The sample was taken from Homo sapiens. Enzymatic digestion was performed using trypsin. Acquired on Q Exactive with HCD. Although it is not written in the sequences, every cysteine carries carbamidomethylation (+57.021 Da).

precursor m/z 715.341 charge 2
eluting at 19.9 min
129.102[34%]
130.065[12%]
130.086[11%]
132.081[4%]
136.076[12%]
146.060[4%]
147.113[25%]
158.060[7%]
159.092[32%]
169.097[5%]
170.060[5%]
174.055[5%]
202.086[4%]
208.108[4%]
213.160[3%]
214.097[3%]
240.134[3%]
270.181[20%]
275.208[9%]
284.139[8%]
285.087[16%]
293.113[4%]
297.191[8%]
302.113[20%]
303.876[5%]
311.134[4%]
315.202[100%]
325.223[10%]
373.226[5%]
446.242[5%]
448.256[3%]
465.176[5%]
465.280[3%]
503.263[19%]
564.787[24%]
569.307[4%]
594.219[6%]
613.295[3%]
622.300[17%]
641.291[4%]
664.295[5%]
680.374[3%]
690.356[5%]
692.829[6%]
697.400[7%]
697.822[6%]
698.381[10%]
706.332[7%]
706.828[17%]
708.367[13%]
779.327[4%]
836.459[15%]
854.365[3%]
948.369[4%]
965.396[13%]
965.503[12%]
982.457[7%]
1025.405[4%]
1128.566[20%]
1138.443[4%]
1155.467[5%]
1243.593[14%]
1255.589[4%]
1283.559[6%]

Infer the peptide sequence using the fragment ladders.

For the precursor at m/z 715.341 in charge state 2+, the neutral mass is 1428.667 Da.

y-ion series, C-terminus onward, starting at 19.018 (water plus a proton):
y1 147.113: +128.095 = K
y2 275.208: +128.095 = K
y3 465.280: +190.072 = W(+3.99)
y5 708.367: +243.087 = a gap that could be D + Q, or E + N, or G + W
y6 836.459: +128.092 = K
y7 965.503: +129.044 = E
y8 1128.566: +163.063 = Y
y9 1243.593: +115.027 = D
The whole peptide (MH+) lies 186.08 above the last y ion, matching W

b ions read from the N-terminal end; the starting point is a proton (1.007):
b2 302.113: +301.106 = a gap that could be D + W
b3 465.176: +163.063 = Y
b4 594.219: +129.043 = E
b? 965.396: +371.177 = an unread stretch
b? 1155.467: +190.071 = W(+3.99)
b? 1283.559: +128.092 = K
How far from the last b ion to MH+ minus water? 128.11 = K

Putting the steps together: WDYEK[243.087]W(+3.99)KK. This is not a full sequence.

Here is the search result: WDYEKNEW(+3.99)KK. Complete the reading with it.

243.087: NE, 243.086 by calculation
Calculated mass 1428.667 Da; observed 1428.667 Da.

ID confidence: probable, 90%
Interpreted peaks: y1-H2O (129.102), y1-NH3 (130.086), imm Y (136.076), y1 (147.113), imm W (159.092), y2 (275.208), int(YE) (293.113), b2 (302.113), y3-NH3 (448.256), b3 (465.176), y3 (465.280), y8 2+ (564.787), b4 (594.219), y9-H2O 2+ (613.295), y9 2+ (622.300), y5-H2O (690.356), prec-H2O 2+ (706.332), prec-NH3 2+ (706.828), y5 (708.367), y6 (836.459), b7-NH3 (948.369), b7 (965.396), y7 (965.503), y8 (1128.566), b8-NH3 (1138.443), b8 (1155.467), y9 (1243.593), b9 (1283.559)